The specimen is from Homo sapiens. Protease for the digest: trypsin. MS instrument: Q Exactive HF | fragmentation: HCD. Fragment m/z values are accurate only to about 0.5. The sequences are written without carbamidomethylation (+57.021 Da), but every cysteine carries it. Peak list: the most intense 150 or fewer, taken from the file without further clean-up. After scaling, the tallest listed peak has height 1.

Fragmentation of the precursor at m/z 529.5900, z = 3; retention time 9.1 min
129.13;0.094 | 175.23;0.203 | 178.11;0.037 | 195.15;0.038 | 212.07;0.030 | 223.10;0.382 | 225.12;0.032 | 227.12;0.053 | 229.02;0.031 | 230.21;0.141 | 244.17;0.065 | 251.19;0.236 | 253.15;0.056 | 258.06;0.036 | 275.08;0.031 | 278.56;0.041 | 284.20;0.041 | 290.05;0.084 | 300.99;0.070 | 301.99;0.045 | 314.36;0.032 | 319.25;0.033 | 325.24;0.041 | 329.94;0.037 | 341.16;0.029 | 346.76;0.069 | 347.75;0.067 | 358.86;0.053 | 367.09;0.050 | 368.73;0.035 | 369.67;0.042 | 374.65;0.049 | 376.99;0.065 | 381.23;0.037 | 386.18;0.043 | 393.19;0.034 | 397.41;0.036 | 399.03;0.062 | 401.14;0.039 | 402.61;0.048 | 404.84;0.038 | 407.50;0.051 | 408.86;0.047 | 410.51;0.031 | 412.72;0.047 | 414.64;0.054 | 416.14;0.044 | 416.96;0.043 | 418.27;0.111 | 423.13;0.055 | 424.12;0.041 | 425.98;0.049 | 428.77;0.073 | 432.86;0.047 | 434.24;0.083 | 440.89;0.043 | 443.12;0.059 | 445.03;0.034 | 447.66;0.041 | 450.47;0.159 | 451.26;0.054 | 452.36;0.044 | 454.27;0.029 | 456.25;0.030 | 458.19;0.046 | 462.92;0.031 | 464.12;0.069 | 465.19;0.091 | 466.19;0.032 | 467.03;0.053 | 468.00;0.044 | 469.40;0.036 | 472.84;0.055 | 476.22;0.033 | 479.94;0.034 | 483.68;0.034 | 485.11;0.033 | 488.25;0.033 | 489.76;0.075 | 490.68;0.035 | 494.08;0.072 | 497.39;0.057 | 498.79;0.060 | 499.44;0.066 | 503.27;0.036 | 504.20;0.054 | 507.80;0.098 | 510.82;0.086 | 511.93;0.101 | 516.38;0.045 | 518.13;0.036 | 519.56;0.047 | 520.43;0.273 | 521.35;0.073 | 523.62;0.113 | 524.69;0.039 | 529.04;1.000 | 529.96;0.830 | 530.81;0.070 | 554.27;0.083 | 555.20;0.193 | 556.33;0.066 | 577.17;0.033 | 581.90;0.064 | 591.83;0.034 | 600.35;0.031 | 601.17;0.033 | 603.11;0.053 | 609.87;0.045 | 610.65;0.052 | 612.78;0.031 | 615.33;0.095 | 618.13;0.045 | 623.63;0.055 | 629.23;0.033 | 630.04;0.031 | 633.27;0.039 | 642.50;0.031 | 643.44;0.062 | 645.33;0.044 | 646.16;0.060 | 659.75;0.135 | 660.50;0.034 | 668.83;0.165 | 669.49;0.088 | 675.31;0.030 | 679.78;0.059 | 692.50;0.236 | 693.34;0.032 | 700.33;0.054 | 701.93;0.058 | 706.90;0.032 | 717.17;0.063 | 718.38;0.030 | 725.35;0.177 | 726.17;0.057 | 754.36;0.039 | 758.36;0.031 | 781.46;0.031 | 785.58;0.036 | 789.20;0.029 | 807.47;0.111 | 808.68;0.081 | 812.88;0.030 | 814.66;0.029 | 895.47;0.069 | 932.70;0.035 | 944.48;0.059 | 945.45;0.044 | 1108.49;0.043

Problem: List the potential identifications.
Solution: HLTQYHDHHKDR (99%)

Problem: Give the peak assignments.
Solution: 175.23 = y(1) | 223.10 = a(2) | 251.19 = b(2) | 290.05 = y(2) | 418.27 = y(3) | 472.84 = y(7) 2+ | 554.27 = y(8) 2+ | 555.20 = y(4) | 556.33 = y(4) isotope | 643.44 = b(5) | 668.83 = y(10) 2+ | 675.31 = y(5)-NH3 | 692.50 = y(5) | 693.34 = y(5) isotope | 706.90 = b(11) 2+ | 725.35 = y(11) 2+ | 807.47 = y(6) | 895.47 = b(7) | 944.48 = y(7) | 945.45 = y(7) isotope

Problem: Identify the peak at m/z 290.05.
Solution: m/z: 290.05 | Ion: y(2) | Description: the last 2 residues (DR), charge 1+

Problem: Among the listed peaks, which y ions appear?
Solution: y1, y2, y3, y4, y5, y6, y7, y8, y10 and y11.